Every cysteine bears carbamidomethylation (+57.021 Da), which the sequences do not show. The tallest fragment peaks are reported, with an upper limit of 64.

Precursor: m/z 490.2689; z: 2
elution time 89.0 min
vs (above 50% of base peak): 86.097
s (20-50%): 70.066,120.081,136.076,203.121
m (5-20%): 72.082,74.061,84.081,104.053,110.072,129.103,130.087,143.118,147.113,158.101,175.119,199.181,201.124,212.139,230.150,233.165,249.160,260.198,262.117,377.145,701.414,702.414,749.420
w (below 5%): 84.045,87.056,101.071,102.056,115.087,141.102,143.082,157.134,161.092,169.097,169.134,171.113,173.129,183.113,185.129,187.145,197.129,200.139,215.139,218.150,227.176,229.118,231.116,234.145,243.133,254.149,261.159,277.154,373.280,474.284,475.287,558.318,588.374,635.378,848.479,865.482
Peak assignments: 147.113 = y1, 260.198 = y2, 373.280 = y3, 635.378 = y5, 749.420 = y6, 231.116 = b2, 129.103 = y1-H2O, 130.087 = y1-NH3, 203.121 = a2, 199.181 = internal II-CO, 201.124 = internal DI-CO, 227.176 = internal II, 229.118 = internal DI, 262.117 = internal NF, 377.145 = internal NFD, 72.082 = imm V, 84.081 = imm K-NH3, 86.097 = imm L/I, 87.056 = imm N, 104.053 = imm M, 120.081 = imm F
Putative peptide: MVNFDIIK [secure, 99%]
Modified residues: none
Chemical formula: C45H74N10O12S
Explained intensity: 54%
Bonds covered: 5 of 7
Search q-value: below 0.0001
Protein match: Origin recognition complex subunit 5 (Orc5, Q9WUV0)
Position in protein: 422-429
Stretches of unproven order: M1-V2, F4-D5

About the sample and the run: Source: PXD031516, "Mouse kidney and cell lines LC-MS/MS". Sample source (organism): Mus musculus. Conditions of this sample: genotype: wild type. Digest: trypsin. Fragmentation: HCD.